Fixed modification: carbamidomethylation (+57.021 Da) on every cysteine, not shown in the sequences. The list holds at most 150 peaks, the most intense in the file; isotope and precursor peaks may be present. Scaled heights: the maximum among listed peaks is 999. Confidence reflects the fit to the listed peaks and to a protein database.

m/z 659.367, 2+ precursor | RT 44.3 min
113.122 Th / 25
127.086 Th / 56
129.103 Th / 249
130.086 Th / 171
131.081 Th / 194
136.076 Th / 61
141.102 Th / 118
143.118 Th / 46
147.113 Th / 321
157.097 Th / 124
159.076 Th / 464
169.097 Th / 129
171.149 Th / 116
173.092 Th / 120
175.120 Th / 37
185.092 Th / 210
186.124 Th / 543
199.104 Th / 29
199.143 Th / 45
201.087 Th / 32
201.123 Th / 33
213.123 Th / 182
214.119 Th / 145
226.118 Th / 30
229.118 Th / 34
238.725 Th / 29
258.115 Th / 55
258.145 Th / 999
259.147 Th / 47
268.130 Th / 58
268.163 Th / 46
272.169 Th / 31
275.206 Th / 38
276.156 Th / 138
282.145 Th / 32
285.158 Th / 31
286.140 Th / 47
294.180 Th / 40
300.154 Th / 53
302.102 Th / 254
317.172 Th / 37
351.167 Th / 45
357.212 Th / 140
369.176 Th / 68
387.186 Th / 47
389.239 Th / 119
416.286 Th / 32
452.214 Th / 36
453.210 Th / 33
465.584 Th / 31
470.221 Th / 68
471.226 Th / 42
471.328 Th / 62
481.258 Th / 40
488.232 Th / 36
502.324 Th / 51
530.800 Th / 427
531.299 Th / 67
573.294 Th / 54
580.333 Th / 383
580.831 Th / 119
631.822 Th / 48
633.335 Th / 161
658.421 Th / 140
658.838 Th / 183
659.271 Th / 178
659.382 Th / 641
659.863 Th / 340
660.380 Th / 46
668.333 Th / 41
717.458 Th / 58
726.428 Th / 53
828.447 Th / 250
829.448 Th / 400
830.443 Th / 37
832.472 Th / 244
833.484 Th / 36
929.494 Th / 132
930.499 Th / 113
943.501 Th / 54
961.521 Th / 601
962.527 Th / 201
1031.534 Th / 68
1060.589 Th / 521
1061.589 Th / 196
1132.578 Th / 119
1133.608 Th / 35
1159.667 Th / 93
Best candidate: SAVVEDSKIIEK, probability 0.99
Modified residues: none
Formula: C57H100N14O21
Calculated mass: 1316.7187 Da
Intensity explained: 50%
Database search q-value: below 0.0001
Source protein: Preprotein translocase subunit YajC (BSQ49_03580, A0A3Q8C913)
Matched peaks: y1-H2O = 129.103, y1-NH3 = 130.086, a2 = 131.081, y1 = 147.113, b2 = 159.076, internal VV-CO = 171.149, internal VV = 199.143, internal VE-CO = 201.123, internal VE = 229.118, b3 = 258.145, b3 isotope = 259.147, y2 = 276.156, b4 = 357.212, y3 = 389.239, y4 = 502.324, y9++ = 530.800, y9++ isotope = 531.299, y10++ = 580.333, y10++ isotope = 580.831, y7 = 832.472, b9 = 929.494, b9 isotope = 930.499, y8 = 961.521, y8 isotope = 962.527, y9 = 1060.589, y9 isotope = 1061.589, y10 = 1159.667
Probable second peptide in the scan: SPTTTPADEVAVK, charge 2, m/z 658.34; its peaks: b2 = 185.092, b3 = 286.140, b4 = 387.186, y4 = 416.286, b5 = 488.232, y8 = 828.447

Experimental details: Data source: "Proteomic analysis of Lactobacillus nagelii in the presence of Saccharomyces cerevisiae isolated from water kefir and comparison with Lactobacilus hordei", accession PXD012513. Sample conditions: organism: Liquorilactobacillus hordei; strain: TMW 1.1822; material: whole culture cells; treatment: none (single culture); time: 10 hour; medium: water kefir medium. Digestion of the proteins employed trypsin. MS/MS on Q Exactive HF, fragmentation by HCD.